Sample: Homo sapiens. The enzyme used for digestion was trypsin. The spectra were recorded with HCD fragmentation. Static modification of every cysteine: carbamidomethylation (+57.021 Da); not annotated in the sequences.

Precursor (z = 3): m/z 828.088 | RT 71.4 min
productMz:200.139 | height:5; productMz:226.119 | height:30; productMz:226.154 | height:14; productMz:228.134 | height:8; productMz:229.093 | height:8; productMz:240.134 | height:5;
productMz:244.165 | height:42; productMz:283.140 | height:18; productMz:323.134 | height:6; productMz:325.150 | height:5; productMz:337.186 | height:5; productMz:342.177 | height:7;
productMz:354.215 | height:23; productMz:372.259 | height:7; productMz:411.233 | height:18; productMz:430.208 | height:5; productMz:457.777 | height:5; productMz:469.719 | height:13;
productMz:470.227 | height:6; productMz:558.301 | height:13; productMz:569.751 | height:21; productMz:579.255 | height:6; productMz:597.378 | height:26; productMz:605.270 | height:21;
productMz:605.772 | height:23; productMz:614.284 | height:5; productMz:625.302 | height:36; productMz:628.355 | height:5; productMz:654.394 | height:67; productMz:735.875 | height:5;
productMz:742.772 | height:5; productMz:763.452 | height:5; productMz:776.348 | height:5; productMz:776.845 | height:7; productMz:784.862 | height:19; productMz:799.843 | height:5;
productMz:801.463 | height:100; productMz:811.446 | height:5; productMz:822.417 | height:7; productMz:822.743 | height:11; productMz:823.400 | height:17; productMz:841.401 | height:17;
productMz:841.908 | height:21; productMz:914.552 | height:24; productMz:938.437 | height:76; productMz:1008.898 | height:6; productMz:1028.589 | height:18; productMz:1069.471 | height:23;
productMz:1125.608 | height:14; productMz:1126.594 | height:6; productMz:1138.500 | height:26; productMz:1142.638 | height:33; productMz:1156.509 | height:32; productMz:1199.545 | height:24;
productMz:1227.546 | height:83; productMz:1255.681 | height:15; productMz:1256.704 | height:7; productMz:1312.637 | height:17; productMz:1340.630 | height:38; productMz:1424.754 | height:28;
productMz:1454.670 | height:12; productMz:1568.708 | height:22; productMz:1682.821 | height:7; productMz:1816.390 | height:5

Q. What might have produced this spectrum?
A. [Gln->pyro-Glu]-QTQQRPTDMSALNNLFGPQKPK
Confidence: secure, 99%
Not ruled out: none found

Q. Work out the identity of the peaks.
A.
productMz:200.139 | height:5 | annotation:int(LN-CO); productMz:226.119 | height:30 | annotation:int(PQ); productMz:226.154 | height:14 | annotation:y2-H2O; productMz:228.134 | height:8 | annotation:int(LN); productMz:229.093 | height:8 | annotation:int(NN); productMz:240.134 | height:5 | annotation:?;
productMz:244.165 | height:42 | annotation:y2; productMz:283.140 | height:18 | annotation:int(GPQ); productMz:323.134 | height:6 | annotation:b3-H2O; productMz:325.150 | height:5 | annotation:?; productMz:337.186 | height:5 | annotation:?; productMz:342.177 | height:7 | annotation:int(LNN);
productMz:354.215 | height:23 | annotation:int(PQK); productMz:372.259 | height:7 | annotation:y3; productMz:411.233 | height:18 | annotation:int(GPQK); productMz:430.208 | height:5 | annotation:int(FGPQ); productMz:457.777 | height:5 | annotation:y8++; productMz:469.719 | height:13 | annotation:b8++;
productMz:470.227 | height:6 | annotation:?; productMz:558.301 | height:13 | annotation:?; productMz:569.751 | height:21 | annotation:b10-H2O++; productMz:579.255 | height:6 | annotation:?; productMz:597.378 | height:26 | annotation:y5; productMz:605.270 | height:21 | annotation:b11-H2O++;
productMz:605.772 | height:23 | annotation:b11-NH3++; productMz:614.284 | height:5 | annotation:b11++; productMz:625.302 | height:36 | annotation:b5; productMz:628.355 | height:5 | annotation:y11++; productMz:654.394 | height:67 | annotation:y6; productMz:735.875 | height:5 | annotation:?;
productMz:742.772 | height:5 | annotation:?; productMz:763.452 | height:5 | annotation:?; productMz:776.348 | height:5 | annotation:b14-NH3++; productMz:776.845 | height:7 | annotation:b14-NH3++ M+1; productMz:784.862 | height:19 | annotation:b14++; productMz:799.843 | height:5 | annotation:?;
productMz:801.463 | height:100 | annotation:y7; productMz:811.446 | height:5 | annotation:?; productMz:822.417 | height:7 | annotation:precursor-NH3+++; productMz:822.743 | height:11 | annotation:?; productMz:823.400 | height:17 | annotation:b7; productMz:841.401 | height:17 | annotation:b15++;
productMz:841.908 | height:21 | annotation:b15++ M+1; productMz:914.552 | height:24 | annotation:y8; productMz:938.437 | height:76 | annotation:b8; productMz:1008.898 | height:6 | annotation:?; productMz:1028.589 | height:18 | annotation:y9; productMz:1069.471 | height:23 | annotation:b9;
productMz:1125.608 | height:14 | annotation:y10-NH3; productMz:1126.594 | height:6 | annotation:y20-H2O++; productMz:1138.500 | height:26 | annotation:b10-H2O; productMz:1142.638 | height:33 | annotation:y10; productMz:1156.509 | height:32 | annotation:b10; productMz:1199.545 | height:24 | annotation:a11;
productMz:1227.546 | height:83 | annotation:b11; productMz:1255.681 | height:15 | annotation:?; productMz:1256.704 | height:7 | annotation:?; productMz:1312.637 | height:17 | annotation:a12; productMz:1340.630 | height:38 | annotation:b12; productMz:1424.754 | height:28 | annotation:?;
productMz:1454.670 | height:12 | annotation:b13; productMz:1568.708 | height:22 | annotation:b14; productMz:1682.821 | height:7 | annotation:?; productMz:1816.390 | height:5 | annotation:?

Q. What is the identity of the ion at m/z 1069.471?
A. The peak at m/z 1069.471 is assigned to b9, which represents the first 9 residues (QTQQRPTDM), charge 1+.

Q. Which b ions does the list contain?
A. b5, b7, b8, b9, b10, b11, b12, b13, b14 and b15.

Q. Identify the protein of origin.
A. SCY1-like protein 2 (SCYL2, Q6P3W7), residues 829 to 850.